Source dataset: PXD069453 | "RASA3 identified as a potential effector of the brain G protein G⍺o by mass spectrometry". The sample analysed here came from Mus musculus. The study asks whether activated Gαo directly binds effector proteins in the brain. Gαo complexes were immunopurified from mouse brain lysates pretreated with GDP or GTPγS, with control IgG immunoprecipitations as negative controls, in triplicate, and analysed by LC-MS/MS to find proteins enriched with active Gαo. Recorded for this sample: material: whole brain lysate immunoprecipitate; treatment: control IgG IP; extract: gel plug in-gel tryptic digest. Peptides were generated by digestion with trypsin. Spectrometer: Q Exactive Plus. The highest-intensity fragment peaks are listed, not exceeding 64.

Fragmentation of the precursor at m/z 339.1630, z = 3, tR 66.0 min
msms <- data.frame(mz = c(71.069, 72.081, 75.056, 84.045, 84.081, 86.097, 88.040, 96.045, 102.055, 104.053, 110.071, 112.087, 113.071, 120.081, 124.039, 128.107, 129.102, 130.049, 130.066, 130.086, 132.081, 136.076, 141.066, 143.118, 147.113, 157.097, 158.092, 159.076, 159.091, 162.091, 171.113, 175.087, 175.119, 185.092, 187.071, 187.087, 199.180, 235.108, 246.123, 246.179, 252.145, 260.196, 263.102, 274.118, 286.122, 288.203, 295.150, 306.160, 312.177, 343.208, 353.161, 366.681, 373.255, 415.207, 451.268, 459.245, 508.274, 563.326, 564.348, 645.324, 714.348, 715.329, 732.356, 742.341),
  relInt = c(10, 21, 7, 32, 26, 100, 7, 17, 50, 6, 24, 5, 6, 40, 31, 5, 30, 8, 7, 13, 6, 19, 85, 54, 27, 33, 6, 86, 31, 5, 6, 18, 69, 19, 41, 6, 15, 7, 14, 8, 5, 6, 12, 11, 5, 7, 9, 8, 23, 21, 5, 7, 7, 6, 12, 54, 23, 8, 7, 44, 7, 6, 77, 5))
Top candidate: GEPSWFHR
Posterior probability: 0.99
Other possibilities: n/a
Modified residues: none | Chemical formula: C47H62N14O12 | Matched intensity: 45% | Bond coverage: 6 of 7 | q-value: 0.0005 | Species: Mus musculus | Neutral mass: 1014.467 Da | Stretches of unproven order: G1-E2
Fragment annotation: a2 (159.076) | y5 (732.356) | y1 (175.119) | y3 (459.245) | immonium E (102.055) | y4 (645.324) | b2 (187.071) | immonium F (120.081) | immonium E-H2O (84.045) | immonium W (159.091) | immonium H (110.071) | y2 (312.177) | y2-NH3 (295.150) | y5-H2O (714.348) | y5 2+ (366.681) | y5-NH3 (715.329) | y6 2+ (415.207) | y1-NH3 (158.092) | immonium R-NH3 (112.087)